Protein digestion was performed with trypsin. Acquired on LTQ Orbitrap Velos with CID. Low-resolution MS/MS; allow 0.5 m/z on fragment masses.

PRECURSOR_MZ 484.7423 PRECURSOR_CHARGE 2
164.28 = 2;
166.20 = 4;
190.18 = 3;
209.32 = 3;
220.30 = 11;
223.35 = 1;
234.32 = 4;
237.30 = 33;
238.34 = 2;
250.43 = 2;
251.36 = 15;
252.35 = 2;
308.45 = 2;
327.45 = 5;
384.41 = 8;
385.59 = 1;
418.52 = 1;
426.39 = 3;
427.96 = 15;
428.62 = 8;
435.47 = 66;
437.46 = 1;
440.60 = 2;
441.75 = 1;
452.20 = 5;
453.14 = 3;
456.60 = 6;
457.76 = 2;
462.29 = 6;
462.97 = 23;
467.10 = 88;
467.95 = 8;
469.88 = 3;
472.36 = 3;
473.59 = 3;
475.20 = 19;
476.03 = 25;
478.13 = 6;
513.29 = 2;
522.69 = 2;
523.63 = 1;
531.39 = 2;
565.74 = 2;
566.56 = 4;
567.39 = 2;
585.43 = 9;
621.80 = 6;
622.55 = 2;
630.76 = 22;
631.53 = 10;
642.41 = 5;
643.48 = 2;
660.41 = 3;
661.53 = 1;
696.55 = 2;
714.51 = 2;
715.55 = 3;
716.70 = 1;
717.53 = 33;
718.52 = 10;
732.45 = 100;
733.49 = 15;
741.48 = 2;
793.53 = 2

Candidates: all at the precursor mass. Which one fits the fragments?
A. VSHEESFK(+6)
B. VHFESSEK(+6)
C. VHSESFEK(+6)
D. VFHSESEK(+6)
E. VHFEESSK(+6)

Option E. The number of matched b and y ions is 2 for A, 7 for B, 4 for C, 3 for D and 9 for E.

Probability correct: 0.99
Fragment annotation:
- 732.45: y6
- 435.47: y7++
- 237.30: b2
- 476.03: prec-H2O++
- 733.49: y6 isotope
- 585.43: y5
- 384.41: b3
- 327.45: y3
- 642.41: b5
- 209.32: a2
- 715.55: y6-NH3
- 513.29: b4
- 643.48: b5 isotope
- 716.70: y6-NH3 isotope
- 385.59: b3 isotope